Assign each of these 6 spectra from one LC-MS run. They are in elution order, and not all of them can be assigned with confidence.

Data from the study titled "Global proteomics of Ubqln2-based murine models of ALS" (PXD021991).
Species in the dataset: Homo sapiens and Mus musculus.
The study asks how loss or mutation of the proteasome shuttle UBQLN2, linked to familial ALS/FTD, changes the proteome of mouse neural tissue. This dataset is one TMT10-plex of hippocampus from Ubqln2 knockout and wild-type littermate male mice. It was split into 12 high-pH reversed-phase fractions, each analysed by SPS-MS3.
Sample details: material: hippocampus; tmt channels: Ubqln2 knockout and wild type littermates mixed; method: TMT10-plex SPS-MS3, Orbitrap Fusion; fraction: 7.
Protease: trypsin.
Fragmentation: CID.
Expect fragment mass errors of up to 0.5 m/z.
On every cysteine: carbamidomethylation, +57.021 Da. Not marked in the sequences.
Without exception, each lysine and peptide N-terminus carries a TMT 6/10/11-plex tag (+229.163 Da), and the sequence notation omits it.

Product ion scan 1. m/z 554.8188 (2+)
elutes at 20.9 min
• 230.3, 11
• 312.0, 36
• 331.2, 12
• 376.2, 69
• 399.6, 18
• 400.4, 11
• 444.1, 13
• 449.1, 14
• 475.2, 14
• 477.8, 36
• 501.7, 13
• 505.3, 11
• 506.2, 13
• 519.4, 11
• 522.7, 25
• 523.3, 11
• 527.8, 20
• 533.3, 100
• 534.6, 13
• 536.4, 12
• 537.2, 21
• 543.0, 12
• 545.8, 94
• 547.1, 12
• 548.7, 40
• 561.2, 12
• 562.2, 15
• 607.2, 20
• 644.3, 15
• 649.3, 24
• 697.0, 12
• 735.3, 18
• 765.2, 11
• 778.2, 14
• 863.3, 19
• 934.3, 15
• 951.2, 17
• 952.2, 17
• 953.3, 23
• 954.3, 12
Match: TLYQQAR - 85%
Residues whose order the peaks leave open: none
Peaks accounted for:
• 230.3, 11 unassigned
• 312.0, 36 unassigned
• 331.2, 12 b(1)
• 376.2, 69 unassigned
• 399.6, 18 unassigned
• 400.4, 11 unassigned
• 444.1, 13 b(2)
• 449.1, 14 unassigned
• 475.2, 14 unassigned
• 477.8, 36 unassigned
• 501.7, 13 unassigned
• 505.3, 11 unassigned
• 506.2, 13 unassigned
• 519.4, 11 unassigned
• 522.7, 25 unassigned
• 523.3, 11 unassigned
• 527.8, 20 unassigned
• 533.3, 100 unassigned
• 534.6, 13 unassigned
• 536.4, 12 unassigned
• 537.2, 21 unassigned
• 543.0, 12 unassigned
• 545.8, 94 parent-H2O++
• 547.1, 12 unassigned
• 548.7, 40 unassigned
• 561.2, 12 unassigned
• 562.2, 15 unassigned
• 607.2, 20 b(3)
• 644.3, 15 unassigned
• 649.3, 24 unassigned
• 697.0, 12 unassigned
• 735.3, 18 b(4)
• 765.2, 11 unassigned
• 778.2, 14 y(6)
• 863.3, 19 b(5)
• 934.3, 15 b(6)
• 951.2, 17 unassigned
• 952.2, 17 unassigned
• 953.3, 23 unassigned
• 954.3, 12 unassigned

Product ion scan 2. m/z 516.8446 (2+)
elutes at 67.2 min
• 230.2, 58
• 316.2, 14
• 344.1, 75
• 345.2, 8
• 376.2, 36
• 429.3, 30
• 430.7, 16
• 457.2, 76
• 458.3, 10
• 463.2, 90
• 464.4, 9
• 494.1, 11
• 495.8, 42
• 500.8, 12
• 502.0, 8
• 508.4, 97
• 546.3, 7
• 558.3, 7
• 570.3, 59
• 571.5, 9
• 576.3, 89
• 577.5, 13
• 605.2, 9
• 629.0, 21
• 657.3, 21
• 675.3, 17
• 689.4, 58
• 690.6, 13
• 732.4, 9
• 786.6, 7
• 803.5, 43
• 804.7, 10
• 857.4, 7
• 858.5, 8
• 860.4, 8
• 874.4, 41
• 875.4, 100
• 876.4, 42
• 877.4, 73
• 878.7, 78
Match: no peptide assigned

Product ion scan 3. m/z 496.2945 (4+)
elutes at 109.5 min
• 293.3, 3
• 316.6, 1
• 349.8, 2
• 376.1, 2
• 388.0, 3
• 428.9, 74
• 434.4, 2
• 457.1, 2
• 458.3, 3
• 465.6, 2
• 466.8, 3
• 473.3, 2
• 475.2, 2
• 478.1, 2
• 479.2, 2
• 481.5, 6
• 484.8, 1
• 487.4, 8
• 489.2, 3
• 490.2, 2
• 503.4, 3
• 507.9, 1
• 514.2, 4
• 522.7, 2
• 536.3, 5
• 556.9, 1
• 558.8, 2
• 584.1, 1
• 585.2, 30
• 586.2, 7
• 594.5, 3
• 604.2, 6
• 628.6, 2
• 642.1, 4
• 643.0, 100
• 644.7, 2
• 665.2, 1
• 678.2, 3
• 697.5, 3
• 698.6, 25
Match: none found

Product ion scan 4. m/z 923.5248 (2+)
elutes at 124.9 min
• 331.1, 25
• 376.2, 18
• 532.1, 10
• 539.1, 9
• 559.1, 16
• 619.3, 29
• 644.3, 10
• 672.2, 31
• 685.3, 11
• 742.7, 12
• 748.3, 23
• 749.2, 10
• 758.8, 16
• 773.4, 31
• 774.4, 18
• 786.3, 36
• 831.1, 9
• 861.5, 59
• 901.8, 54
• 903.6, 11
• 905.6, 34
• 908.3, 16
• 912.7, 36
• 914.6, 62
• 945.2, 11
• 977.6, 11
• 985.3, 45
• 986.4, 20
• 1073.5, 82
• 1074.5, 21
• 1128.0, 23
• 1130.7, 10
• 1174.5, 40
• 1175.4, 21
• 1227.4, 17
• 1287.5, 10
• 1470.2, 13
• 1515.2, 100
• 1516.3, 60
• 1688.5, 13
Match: TPMITPDLESGVK - 99%
Residues whose order the peaks leave open: P2-M3, P6-D7, G11-V12
Peaks accounted for:
• 331.1, 25 b(1)
• 376.2, 18 y(1)
• 532.1, 10 y(3)
• 539.1, 9 unassigned
• 559.1, 16 b(3)
• 619.3, 29 y(4)
• 644.3, 10 y(10)++ or a(4)
• 672.2, 31 b(4)
• 685.3, 11 unassigned
• 742.7, 12 unassigned
• 748.3, 23 y(5)
• 749.2, 10 y(5) M+1
• 758.8, 16 y(12)++
• 773.4, 31 b(5)
• 774.4, 18 b(5) M+1
• 786.3, 36 unassigned
• 831.1, 9 unassigned
• 861.5, 59 y(6)
• 901.8, 54 unassigned
• 903.6, 11 unassigned
• 905.6, 34 unassigned
• 908.3, 16 unassigned
• 912.7, 36 unassigned
• 914.6, 62 parent-H2O++
• 945.2, 11 unassigned
• 977.6, 11 unassigned
• 985.3, 45 b(7)
• 986.4, 20 b(7) M+1
• 1073.5, 82 y(8)
• 1074.5, 21 y(8) M+1
• 1128.0, 23 unassigned
• 1130.7, 10 unassigned
• 1174.5, 40 y(9)
• 1175.4, 21 y(9) M+1
• 1227.4, 17 b(9)
• 1287.5, 10 y(10)
• 1470.2, 13 unassigned
• 1515.2, 100 unassigned
• 1516.3, 60 unassigned
• 1688.5, 13 unassigned

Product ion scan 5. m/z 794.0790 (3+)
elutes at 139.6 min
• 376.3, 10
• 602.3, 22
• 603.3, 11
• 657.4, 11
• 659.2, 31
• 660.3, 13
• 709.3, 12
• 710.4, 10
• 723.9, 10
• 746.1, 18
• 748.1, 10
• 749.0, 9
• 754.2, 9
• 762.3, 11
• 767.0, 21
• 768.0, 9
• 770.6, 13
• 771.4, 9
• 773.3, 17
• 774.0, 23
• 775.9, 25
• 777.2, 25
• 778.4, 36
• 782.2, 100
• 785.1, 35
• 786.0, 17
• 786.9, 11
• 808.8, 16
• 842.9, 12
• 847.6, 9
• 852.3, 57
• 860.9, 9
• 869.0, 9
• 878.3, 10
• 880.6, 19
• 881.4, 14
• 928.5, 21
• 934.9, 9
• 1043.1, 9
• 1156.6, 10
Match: none found

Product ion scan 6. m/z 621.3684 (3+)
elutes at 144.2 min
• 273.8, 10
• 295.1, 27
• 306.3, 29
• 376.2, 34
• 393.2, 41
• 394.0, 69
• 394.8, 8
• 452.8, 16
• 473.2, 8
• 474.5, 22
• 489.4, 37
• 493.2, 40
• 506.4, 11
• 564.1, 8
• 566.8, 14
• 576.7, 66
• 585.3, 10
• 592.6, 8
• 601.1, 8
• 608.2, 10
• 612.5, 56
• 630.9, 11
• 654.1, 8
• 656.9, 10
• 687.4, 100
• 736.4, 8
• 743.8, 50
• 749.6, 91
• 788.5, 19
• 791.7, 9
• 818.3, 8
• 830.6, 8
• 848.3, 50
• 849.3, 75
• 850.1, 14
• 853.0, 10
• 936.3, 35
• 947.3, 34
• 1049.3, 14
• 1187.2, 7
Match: no reliable match